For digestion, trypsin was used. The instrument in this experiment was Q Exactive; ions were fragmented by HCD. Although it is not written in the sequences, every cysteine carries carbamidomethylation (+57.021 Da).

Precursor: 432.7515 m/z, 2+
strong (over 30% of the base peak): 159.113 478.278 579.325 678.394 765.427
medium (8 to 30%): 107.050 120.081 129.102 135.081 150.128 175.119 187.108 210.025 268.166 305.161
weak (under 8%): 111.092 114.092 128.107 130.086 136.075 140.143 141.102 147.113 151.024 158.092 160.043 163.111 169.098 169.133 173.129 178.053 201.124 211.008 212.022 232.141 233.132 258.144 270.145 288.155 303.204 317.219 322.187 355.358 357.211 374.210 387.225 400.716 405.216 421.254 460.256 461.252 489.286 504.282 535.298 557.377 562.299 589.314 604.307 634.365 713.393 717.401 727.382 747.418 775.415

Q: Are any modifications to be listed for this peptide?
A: Negative.

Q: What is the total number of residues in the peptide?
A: Residue count: 8.

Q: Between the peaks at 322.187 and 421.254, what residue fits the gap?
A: The spacing of 99.067 matches valine (V), whose residue mass is 99.068.

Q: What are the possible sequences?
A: {"VSVTGVFR": "very high"}

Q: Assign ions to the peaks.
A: immonium F = 120.081; y1-NH3 = 158.092; a2 = 159.113; b2-H2O = 169.098; VT-CO internal = 173.129; y1 = 175.119; b2 = 187.108; VT internal = 201.124; VTG internal = 258.144; b3-H2O = 268.166; SVT-H2O internal = 270.145; SVT internal = 288.155; y2-NH3 = 305.161; y2 = 322.187; VTGV internal = 357.211; y7-H2O(2+) = 374.210; b4 = 387.225; TGVF internal = 405.216; y3 = 421.254; y4-NH3 = 461.252; y4 = 478.278; y5-NH3 = 562.299; y5 = 579.325; y6 = 678.394; y7-H2O = 747.418; y7 = 765.427